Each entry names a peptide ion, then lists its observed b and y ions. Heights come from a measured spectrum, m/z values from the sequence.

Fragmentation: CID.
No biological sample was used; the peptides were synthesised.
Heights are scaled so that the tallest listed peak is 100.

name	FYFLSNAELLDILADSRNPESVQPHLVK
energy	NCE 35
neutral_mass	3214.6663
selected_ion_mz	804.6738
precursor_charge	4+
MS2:
	311.139 : 5 <b2>
	458.207 : 4 <b3>
	567.319 : 2 <y10++>
	571.292 : 1 <b4>
	593.377 : 4 <y5>
	673.360 : 1 <y18+++>
	702.391 : 1 <y12++>
	721.436 : 2 <y6>
	745.907 : 6 <y13++>
	748.750 : 2 <y20+++>
	772.366 : 2 <b6>
	791.764 : 5 <y21+++>
	838.939 : 11 <y15++>
	843.404 : 1 <b7>
	853.457 : 6 <y23+++>
	882.468 : 20 <y24+++>
	895.481 : 10 <y16++>
	907.536 : 3 <y8>
	920.163 : 15 <y25+++>
	952.023 : 4 <y17++>
	953.143 : 2 <b25+++>
	969.185 : 100 <y26+++>
	972.446 : 2 <b8>
	985.007 : 1 <b17++>
	990.838 : 2 <b26+++>
	1009.537 : 6 <y18++>
	1023.540 : 4 <y27+++>
	1066.079 : 5 <y19++>
	1085.530 : 2 <b9>
	1122.621 : 3 <y20++>
	1133.631 : 1 <y10>
	1187.142 : 3 <y21++>
	1222.661 : 1 <y22++>
	1313.641 : 2 <b11>
	1323.198 : 3 <y24++>
//

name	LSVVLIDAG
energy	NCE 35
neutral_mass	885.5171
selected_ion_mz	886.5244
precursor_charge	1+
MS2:
	300.192 : 3 <b3>
	399.260 : 10 <b4>
	488.271 : 7 <y5>
	512.344 : 28 <b5>
	587.340 : 9 <y6>
	625.428 : 41 <b6>
	686.408 : 8 <y7>
	740.455 : 50 <b7>
	773.440 : 26 <y8>
	811.492 : 100 <b8>
//

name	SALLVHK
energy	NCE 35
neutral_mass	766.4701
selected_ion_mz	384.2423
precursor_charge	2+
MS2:
	147.113 : 8 <y1>
	159.076 : 28 <b2>
	248.666 : 1 <y4++>
	272.160 : 38 <b3>
	284.172 : 10 <y2>
	305.208 : 63 <y5++>
	340.726 : 18 <y6++>
	484.313 : 5 <b5>
	496.324 : 62 <y4>
	609.408 : 100 <y5>
	621.372 : 20 <b6>
	680.445 : 2 <y6>
//

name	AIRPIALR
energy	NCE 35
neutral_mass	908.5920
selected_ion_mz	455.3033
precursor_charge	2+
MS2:
	175.119 : 31 <y1>
	185.128 : 7 <b2>
	285.192 : 2 <y5++>
	288.203 : 3 <y2>
	311.705 : 2 <b6++>
	341.230 : 30 <b3>
	359.240 : 5 <y3>
	363.243 : 7 <y6++>
	368.247 : 4 <b7++>
	419.785 : 9 <y7++>
	438.282 : 27 <b4>
	472.324 : 5 <y4>
	551.366 : 10 <b5>
	569.377 : 100 <y5>
	622.404 : 27 <b6>
	735.488 : 44 <b7>
//

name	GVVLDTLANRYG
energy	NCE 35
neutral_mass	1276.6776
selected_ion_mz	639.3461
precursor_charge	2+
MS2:
	239.103 : 16 <y2>
	256.166 : 7 <b3>
	369.250 : 6 <b4>
	395.204 : 8 <y3>
	455.225 : 1 <y8++>
	484.277 : 6 <b5>
	509.247 : 30 <y4>
	511.767 : 11 <y9++>
	520.298 : 100 <b10++>
	561.301 : 8 <y10++>
	580.284 : 39 <y5>
	585.324 : 8 <b6>
	601.830 : 78 <b11++>
	610.835 : 12 <y11++>
	693.368 : 9 <y6>
	698.408 : 27 <b7>
	769.445 : 20 <b8>
	794.416 : 11 <y7>
	883.488 : 7 <b9>
	909.442 : 18 <y8>
	1022.527 : 10 <y9>
	1039.589 : 71 <b10>
	1121.595 : 1 <y10>
//

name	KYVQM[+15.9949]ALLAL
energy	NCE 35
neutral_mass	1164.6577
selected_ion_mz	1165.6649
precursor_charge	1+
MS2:
	519.293 : 2 <b4>
	666.328 : 3 <b5>
	737.365 : 5 <b6>
	775.438 : 2 <y7>
	850.449 : 25 <b7>
	963.533 : 75 <b8>
	1034.570 : 100 <b9>
//

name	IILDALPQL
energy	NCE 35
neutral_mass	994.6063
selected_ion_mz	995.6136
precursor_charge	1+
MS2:
	340.259 : 5 <b3>
	357.213 : 59 <y3>
	455.286 : 5 <b4>
	470.297 : 26 <y4>
	526.324 : 63 <b5>
	541.334 : 1 <y5>
	639.408 : 78 <b6>
	656.361 : 7 <y6>
	736.460 : 6 <b7>
	769.445 : 11 <y7>
	864.519 : 100 <b8>
	882.529 : 13 <y8>
//

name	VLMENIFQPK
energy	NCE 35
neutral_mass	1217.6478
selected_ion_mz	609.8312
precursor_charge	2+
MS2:
	213.160 : 14 <b2>
	244.166 : 51 <y2>
	316.692 : 2 <y5++>
	344.200 : 6 <b3>
	372.224 : 32 <y3>
	373.713 : 4 <y6++>
	438.235 : 1 <y7++>
	473.243 : 12 <b4>
	503.755 : 74 <y8++>
	519.293 : 63 <y4>
	560.297 : 13 <y9++>
	587.286 : 23 <b5>
	632.377 : 13 <y5>
	700.370 : 27 <b6>
	746.420 : 33 <y6>
	847.438 : 30 <b7>
	875.462 : 40 <y7>
	975.497 : 91 <b8>
	1006.503 : 100 <y8>
	1072.550 : 4 <b9>
	1119.587 : 2 <y9>
//

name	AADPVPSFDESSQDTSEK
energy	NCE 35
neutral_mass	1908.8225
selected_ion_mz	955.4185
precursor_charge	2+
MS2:
	355.161 : 2 <b4>
	363.187 : 1 <y3>
	454.230 : 23 <b5>
	464.235 : 2 <y4>
	579.262 : 2 <y5>
	638.314 : 1 <b7>
	707.321 : 1 <y6>
	728.807 : 43 <y13++>
	778.342 : 2 <y14++>
	785.383 : 5 <b8>
	794.353 : 3 <y7>
	826.868 : 50 <y15++>
	881.385 : 5 <y8>
	884.381 : 22 <y16++>
	900.410 : 2 <b9>
	1010.427 : 5 <y9>
	1029.452 : 2 <b10>
	1116.484 : 1 <b11>
	1125.454 : 11 <y10>
	1272.523 : 5 <y11>
	1331.575 : 1 <b13>
	1359.555 : 3 <y12>
	1446.602 : 2 <b14>
	1456.607 : 100 <y13>
//

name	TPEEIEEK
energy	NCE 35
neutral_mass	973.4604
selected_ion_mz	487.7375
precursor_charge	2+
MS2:
	147.113 : 1 <y1>
	199.108 : 7 <b2>
	276.155 : 20 <y2>
	328.150 : 3 <b3>
	388.687 : 2 <y6++>
	405.198 : 7 <y3>
	437.214 : 100 <y7++>
	457.193 : 6 <b4>
	518.282 : 9 <y4>
	570.277 : 4 <b5>
	647.325 : 11 <y5>
	699.320 : 23 <b6>
	776.367 : 30 <y6>
	828.362 : 4 <b7>
	873.420 : 7 <y7>
//

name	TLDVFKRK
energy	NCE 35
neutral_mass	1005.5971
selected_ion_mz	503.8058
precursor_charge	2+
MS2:
	147.113 : 3 <y1>
	215.139 : 32 <b2>
	289.692 : 4 <y4++>
	303.214 : 19 <y2>
	330.166 : 70 <b3>
	339.227 : 25 <y5++>
	396.740 : 89 <y6++>
	429.234 : 11 <b4>
	430.753 : 12 <b7++>
	431.309 : 28 <y3>
	453.282 : 25 <y7++>
	576.303 : 6 <b5>
	578.377 : 68 <y4>
	677.446 : 58 <y5>
	704.398 : 1 <b6>
	792.473 : 100 <y6>
	860.499 : 18 <b7>
	905.557 : 1 <y7>
//